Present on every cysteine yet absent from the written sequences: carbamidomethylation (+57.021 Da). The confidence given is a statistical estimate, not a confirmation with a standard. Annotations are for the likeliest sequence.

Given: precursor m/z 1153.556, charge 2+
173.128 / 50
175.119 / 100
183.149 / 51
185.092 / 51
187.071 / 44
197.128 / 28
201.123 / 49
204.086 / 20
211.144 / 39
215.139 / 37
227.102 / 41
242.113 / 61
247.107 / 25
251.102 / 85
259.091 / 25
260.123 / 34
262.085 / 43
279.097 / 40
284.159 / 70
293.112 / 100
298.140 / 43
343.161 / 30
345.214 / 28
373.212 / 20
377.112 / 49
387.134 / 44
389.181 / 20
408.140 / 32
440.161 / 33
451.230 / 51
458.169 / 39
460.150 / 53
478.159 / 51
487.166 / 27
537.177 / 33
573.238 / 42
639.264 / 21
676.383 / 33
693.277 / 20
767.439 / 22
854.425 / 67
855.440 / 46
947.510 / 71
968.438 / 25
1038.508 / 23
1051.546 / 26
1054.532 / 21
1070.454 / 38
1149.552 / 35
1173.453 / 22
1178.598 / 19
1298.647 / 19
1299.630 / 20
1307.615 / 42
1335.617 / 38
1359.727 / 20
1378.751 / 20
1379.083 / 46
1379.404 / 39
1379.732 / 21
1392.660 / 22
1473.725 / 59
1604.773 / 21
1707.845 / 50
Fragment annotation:
262.085 → b2+
377.112 → b3+
460.150 → b4-H2O+
478.159 → b4+
573.238 → b5-H2O+
676.383 → y6+
947.510 → y9+
1359.727 → y13+
1473.725 → y14+
Hits:
1) M(ox)NDTILENGQNIGDVTLDSIK: strong, 90%
Elemental formula: C95H160N26O38S
Calculated monoisotopic mass: 2305.1108 Da
Explained intensity: 17%
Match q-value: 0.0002
Organism: Schistosoma mansoni
Measured neutral mass: 2305.097 Da
Order taken from the database: M1-N2, I5-E7, G9-I12, G13-V15, T16-K21

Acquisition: The sample analysed here came from Schistosoma mansoni. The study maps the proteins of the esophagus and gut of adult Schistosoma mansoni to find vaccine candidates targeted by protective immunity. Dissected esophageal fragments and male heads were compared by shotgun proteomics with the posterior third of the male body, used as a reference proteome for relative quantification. Experimental condition: material: male head; time: adult, 45 days after mouse infection; sex: male. Digest: trypsin.